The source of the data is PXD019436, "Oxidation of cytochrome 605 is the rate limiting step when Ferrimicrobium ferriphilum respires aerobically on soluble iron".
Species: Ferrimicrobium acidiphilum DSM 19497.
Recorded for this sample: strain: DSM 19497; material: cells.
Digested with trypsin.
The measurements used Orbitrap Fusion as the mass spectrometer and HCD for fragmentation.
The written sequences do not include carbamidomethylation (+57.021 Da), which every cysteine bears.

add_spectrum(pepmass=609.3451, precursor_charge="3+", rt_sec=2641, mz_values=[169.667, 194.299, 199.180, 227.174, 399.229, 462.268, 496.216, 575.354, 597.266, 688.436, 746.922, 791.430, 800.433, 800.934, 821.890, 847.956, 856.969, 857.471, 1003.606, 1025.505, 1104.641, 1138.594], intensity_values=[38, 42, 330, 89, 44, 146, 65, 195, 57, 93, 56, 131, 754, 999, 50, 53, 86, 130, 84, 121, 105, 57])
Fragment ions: {"199.180": "a2+", "227.174": "b2+", "462.268": "y4+", "575.354": "y5+", "688.436": "y6+", "791.430": "y15-H2O++", "800.433": "y15++", "800.934": "y15++ iso1", "847.956": "y16-H2O++", "856.969": "y16++", "857.471": "y16++ iso1", "1003.606": "y9+", "1025.505": "b10+", "1104.641": "y10+", "1138.594": "b11+"}
Candidate sequences:
1) IISAAEHTMALLLSLSR	firm, 99%
Calculated monoisotopic mass: 1825.0132 Da
Precursor error: +0.2 ppm
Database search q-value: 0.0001
From protein: D-3-phosphoglycerate dehydrogenase (serA, A0A0D8FW32)
Position in protein: 98-114
Protein's organism: Ferrimicrobium acidiphilum
Precursor neutral mass: 1825.013 Da
Cleavage: one end was not made by the enzyme
Residues whose order the peaks leave open: S3-H7, M9-A10, S14-R17